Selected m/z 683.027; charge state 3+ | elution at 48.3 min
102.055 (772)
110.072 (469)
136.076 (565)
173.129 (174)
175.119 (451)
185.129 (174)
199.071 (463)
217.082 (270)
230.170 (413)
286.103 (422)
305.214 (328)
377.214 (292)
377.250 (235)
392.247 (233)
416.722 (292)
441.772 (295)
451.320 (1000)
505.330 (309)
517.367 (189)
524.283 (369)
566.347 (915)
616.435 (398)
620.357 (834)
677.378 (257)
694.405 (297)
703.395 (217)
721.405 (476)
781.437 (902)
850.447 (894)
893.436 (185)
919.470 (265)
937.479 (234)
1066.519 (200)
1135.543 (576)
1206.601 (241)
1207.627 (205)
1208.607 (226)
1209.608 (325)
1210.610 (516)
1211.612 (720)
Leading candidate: [TMTpro]-SIDTESESISQDK[TMTpro] (high, 99%)
Modifications: a TMTpro tag on the N-terminus and a TMTpro tag on K13 | Elemental formula: C73[13C]14H145N17[15N]4O34 | Theoretical neutral mass: 2046.0614 Da | Intensity explained: 57% | Bond coverage: 11 of 12 | Measured neutral mass: 2046.059 Da
Assigned peaks:
451.32 y1 +K[TMTpro]
566.35 y2 +D
694.41 y3 +Q
781.44 y4 +S
392.25 b1 +[TMTpro]-S
505.33 b2 +I
620.36 b3 +D
721.41 b4 +T
850.45 b5 +E
937.48 b6 +S
1066.52 b7 +E
677.38 y3-NH3
703.40 b4-H2O
919.47 b6-H2O
1135.54 b8-H2O
199.07 internal DT-H2O
217.08 internal DT
102.06 immonium E
305.21 whole tag

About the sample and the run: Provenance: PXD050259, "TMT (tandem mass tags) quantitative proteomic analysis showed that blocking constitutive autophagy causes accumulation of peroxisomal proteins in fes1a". Sample source (organism): Arabidopsis thaliana. The enzyme used for digestion was trypsin. MS2 spectra: HCD, acquired on Q Exactive HF.